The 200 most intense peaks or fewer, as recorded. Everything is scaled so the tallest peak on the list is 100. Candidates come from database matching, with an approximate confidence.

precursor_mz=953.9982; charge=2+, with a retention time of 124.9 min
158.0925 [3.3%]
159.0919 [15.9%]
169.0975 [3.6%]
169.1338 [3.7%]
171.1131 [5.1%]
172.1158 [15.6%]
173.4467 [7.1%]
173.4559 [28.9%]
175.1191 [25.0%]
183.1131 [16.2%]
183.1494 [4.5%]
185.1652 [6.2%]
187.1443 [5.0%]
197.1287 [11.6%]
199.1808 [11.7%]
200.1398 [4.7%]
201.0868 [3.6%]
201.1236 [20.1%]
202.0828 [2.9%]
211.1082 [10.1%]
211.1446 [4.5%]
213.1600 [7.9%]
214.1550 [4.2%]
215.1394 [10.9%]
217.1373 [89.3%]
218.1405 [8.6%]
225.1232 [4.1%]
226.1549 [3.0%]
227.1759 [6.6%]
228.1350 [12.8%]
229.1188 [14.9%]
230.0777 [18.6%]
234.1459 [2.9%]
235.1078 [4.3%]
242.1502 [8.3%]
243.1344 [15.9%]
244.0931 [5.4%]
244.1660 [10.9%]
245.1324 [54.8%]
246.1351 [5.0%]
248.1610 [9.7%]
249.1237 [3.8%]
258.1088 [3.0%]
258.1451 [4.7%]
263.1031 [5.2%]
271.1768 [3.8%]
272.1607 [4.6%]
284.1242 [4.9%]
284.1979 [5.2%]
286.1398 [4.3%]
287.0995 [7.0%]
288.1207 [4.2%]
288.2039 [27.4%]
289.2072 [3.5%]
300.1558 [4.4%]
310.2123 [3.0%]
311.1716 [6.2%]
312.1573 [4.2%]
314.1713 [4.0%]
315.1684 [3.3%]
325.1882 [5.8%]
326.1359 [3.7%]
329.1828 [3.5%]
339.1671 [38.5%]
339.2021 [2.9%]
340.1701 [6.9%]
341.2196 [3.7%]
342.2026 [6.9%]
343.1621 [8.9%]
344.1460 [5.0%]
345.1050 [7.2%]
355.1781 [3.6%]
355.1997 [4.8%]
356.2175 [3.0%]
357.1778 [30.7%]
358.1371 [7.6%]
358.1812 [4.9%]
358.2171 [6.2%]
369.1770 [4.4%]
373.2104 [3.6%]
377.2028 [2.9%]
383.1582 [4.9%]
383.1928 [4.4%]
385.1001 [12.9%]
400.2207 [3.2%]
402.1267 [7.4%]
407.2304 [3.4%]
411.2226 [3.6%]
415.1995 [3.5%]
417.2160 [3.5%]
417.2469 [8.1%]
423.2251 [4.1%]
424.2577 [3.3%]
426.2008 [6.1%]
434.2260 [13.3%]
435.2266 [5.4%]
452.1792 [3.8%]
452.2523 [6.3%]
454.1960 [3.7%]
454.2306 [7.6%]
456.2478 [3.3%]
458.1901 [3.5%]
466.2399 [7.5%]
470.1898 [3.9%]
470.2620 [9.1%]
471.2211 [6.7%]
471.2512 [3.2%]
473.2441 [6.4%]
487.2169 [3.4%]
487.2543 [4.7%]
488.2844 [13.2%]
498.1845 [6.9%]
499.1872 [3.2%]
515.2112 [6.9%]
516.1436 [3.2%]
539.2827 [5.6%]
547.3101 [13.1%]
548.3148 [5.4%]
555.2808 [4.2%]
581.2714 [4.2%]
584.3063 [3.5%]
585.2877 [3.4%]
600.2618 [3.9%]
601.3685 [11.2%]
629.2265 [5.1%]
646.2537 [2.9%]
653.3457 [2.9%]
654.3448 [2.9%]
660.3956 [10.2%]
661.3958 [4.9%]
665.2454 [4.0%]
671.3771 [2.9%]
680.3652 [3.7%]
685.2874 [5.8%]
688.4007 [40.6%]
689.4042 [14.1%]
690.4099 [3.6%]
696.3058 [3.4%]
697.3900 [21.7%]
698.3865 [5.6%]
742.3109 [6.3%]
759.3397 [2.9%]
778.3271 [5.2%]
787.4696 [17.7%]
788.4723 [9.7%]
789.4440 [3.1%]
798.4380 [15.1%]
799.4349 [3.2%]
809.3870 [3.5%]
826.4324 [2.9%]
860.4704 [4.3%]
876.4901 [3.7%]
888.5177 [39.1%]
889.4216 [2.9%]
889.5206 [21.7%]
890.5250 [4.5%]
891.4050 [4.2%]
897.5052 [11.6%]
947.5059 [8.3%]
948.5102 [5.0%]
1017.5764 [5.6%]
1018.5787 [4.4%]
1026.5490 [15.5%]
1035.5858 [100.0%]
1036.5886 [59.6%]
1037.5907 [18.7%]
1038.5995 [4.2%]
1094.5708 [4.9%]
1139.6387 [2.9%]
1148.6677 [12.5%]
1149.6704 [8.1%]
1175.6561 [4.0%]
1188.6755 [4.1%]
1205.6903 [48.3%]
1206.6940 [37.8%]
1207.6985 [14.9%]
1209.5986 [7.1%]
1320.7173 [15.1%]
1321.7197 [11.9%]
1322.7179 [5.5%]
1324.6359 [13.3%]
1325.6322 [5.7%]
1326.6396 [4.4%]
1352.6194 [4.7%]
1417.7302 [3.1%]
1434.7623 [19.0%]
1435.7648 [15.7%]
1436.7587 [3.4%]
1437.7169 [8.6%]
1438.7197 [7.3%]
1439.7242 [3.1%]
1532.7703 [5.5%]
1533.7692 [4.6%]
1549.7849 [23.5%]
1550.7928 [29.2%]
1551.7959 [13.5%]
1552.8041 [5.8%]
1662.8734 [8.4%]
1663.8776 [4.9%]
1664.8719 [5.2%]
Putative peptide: MLIDNDGIFTVSLAELR - 0.99
Modifications: none
Cleavages seen: 15 of 16
Organism: Fusobacterium nucleatum
Peak assignments: y1-NH3 (158.09), internal GI (171.11), y1 (175.12), internal TV-H2O (183.11), internal LI-CO (199.18), internal AE (201.09), internal TV (201.12), internal DN-CO (202.08), internal EL-CO (215.14), a2 (217.14), a2 13C (218.14), internal EL-H2O (225.12), internal LI (227.18), internal ID (229.12), internal DN (230.08), internal EL (243.13), b2 (245.13), b2 13C (246.14), internal FT (249.12), y2-NH3 (271.18), internal SLA (272.16), internal DGI (286.14), internal NDG (287.10), y2 (288.20), y2 13C (289.21), internal LAE (314.17), internal LID (342.20), internal IDN (343.16), internal DND (345.11), b3 (358.22), y3-NH3 (400.22), internal DNDG (402.13), y3 (417.25), internal FTVS (435.23), internal LIDN (456.25), internal IDND (458.19), b4 (473.24), y4 (488.28), y5 (601.37), y6-NH3 (671.38), b6-NH3 (685.29), y6 (688.40), y6 13C (689.40), y6 13C2 (690.41), b7-NH3 (742.31), b7 (759.34), y7 (787.47), y7 13C (788.47), y8 (888.52), y8 13C (889.52), y8 13C2 (890.53), y9-H2O (1017.58), y9-H2O 13C (1018.58), y9 (1035.59), y9 13C (1036.59), y9 13C2 (1037.59), y9 13C3 (1038.60), y10 (1148.67), y10 13C (1149.67), y11-NH3 (1188.68), y11 (1205.69), y11 13C (1206.69), y11 13C2 (1207.70), y12 (1320.72), y12 13C (1321.72), y12 13C2 (1322.72), y13-NH3 (1417.73), y13 (1434.76), y13 13C (1435.76), y13 13C2 (1436.76), y14-NH3 (1532.77), y14-NH3 13C (1533.77), y14 (1549.78), y14 13C (1550.79), y14 13C2 (1551.80), y14 13C3 (1552.80), y15 (1662.87), y15 13C (1663.88), y15 13C2 (1664.87)

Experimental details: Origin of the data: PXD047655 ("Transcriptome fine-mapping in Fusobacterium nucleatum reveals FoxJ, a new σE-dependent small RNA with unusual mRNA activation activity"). The sample is from Fusobacterium nucleatum subsp. nucleatum ATCC 23726. The sample: strain: ATCC 23726; material: cells; genome: NZ_CP028109.1. Enzyme used for proteolysis: trypsin. Fragment spectra were generated by HCD and measured on Orbitrap Fusion.